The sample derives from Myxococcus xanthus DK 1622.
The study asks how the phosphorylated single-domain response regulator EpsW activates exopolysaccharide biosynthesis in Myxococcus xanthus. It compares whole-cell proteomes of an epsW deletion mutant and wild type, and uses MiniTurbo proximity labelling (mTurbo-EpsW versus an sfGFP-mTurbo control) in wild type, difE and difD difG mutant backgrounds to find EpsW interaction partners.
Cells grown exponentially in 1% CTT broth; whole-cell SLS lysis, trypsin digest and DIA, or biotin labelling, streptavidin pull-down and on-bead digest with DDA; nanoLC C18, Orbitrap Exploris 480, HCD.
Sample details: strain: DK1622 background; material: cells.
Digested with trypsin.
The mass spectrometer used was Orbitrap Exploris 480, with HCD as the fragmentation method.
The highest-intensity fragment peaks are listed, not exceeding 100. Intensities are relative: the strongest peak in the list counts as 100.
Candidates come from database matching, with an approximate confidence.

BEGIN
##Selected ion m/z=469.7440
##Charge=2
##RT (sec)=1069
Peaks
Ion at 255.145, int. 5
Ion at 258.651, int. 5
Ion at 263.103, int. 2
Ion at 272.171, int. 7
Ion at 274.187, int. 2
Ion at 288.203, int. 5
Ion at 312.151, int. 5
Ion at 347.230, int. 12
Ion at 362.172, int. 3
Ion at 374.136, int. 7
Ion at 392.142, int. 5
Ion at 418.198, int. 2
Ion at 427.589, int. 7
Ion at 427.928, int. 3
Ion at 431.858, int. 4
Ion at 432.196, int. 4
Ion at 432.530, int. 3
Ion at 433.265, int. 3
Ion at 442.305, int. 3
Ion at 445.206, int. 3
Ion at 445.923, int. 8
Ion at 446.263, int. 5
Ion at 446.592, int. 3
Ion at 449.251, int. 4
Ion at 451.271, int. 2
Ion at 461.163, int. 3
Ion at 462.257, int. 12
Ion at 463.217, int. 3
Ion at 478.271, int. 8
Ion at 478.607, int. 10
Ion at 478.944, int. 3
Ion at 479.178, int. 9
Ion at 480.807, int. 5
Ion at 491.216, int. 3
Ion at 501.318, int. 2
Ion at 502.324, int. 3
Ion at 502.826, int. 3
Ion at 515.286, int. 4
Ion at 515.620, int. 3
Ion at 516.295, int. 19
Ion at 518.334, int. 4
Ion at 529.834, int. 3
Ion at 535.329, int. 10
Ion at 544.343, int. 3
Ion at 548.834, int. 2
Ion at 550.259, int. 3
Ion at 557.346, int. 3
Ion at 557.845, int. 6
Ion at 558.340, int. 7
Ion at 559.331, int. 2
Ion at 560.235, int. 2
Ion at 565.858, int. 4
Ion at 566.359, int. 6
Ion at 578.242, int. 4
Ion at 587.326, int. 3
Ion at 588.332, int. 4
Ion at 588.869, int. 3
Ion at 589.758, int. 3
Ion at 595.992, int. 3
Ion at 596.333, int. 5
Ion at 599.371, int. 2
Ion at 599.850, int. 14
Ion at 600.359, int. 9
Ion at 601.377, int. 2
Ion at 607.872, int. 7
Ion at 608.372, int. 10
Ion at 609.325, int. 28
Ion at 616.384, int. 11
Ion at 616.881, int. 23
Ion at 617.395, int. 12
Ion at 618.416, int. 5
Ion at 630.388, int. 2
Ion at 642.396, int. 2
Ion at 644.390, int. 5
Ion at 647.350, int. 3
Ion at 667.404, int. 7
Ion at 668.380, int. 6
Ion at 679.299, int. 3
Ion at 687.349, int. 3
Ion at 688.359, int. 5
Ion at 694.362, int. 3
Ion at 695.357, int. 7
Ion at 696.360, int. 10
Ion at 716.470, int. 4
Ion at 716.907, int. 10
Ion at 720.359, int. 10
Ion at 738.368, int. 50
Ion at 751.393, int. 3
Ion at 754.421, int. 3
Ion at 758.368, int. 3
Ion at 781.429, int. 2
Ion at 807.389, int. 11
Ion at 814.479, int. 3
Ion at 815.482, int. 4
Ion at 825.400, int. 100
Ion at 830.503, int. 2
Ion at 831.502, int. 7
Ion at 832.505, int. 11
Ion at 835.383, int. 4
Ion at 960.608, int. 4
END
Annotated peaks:
y3	347.230
y4	462.257
y5	609.325
y6	738.368
y7	825.400
y6-H2O	720.359
y7-H2O	807.389
int FDV	362.172
int FDVT	463.217
int SEFD	479.178
int EFDV	491.216
Peptide matches:
1) LSEFDVTK (99%)
Modifications: none
Molecular formula: C42H67N9O15
From protein: PatA-like N-terminal domain-containing protein (MXAN_5196, Q1D1X4)
Precursor neutral mass: 937.473 Da